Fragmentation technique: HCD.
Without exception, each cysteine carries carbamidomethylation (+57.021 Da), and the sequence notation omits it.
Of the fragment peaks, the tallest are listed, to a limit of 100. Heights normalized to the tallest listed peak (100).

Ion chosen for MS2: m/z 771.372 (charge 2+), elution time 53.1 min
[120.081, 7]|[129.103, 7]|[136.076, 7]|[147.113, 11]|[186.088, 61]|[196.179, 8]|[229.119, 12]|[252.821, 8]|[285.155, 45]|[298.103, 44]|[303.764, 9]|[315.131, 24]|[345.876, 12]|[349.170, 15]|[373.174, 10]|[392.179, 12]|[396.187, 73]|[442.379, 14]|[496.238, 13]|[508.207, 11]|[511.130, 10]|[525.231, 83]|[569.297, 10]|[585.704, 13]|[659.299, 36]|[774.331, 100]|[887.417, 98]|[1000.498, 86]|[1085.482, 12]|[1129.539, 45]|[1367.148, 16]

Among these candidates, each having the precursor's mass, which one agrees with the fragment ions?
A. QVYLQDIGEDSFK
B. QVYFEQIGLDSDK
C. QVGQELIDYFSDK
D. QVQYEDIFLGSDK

Answer: C (QVGQELIDYFSDK).

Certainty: 90%
Fragment annotation: y1 147.113 | y3 349.170 | y4 496.238 | y5 659.299 | y6 774.331 | y7 887.417 | y8 1000.498 | y9 1129.539 | b3 285.155 | y1-H2O 129.103 | b4-NH3 396.187 | b5-NH3 525.231 | int. GQ 186.088 | int. ID 229.119 | int. GQE 315.131 | int. IDY 392.179 | imm F 120.081 | imm Y 136.076